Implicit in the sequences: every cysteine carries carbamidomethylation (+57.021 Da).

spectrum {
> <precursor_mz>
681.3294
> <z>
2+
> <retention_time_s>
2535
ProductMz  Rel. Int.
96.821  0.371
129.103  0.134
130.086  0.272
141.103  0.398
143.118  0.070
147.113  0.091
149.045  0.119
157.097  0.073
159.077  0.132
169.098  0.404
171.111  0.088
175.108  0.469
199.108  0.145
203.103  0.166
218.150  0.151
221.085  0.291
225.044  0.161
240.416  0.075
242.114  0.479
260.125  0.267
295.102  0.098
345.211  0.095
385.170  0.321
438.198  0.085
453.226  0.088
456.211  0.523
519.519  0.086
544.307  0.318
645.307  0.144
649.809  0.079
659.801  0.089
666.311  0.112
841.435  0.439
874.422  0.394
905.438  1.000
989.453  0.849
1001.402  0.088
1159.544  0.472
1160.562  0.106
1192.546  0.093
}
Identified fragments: y1-18 (129.103), y1-17 (130.086), y1 (147.113), a2 (175.108), b2 (203.103), y2 (218.150), b3-18 (242.114), b3 (260.125), y6 (544.307), y9 (874.422), y10 (989.453), y12 (1159.544)
Interpretation: TTGLDSDQGPTAAK
Reliability: 0.99
Chemical formula: C55H92N16O24
Calculated mass: 1360.6470 Da
Precursor error: -2.0 ppm
Explained intensity: 41%
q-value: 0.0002
Neutral mass: 1360.644 Da
Order taken from the database: S6-Q8, G9-A12

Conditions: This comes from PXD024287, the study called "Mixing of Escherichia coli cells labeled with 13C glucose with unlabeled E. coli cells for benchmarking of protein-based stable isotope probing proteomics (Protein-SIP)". Species of origin: Escherichia coli. Benchmark for protein-based stable isotope probing (Protein-SIP) algorithms. Escherichia coli was grown to near-complete labeling on M9 glucose in which 1% or 10% of the glucose was single-carbon (13C2) or fully labeled (13C1-6) 13C glucose, in triplicate cultures. Labeled cells were then mixed with unlabeled cells at fixed ratios (50% to 99% unlabeled) to test quantification of partial labeling. Recorded for this sample: strain: K-12; material: cell pellet; medium: M9 minimal medium with glucose. Proteins were subjected to digestion with trypsin. Mass spectrometer Q Exactive Plus, fragmentation HCD.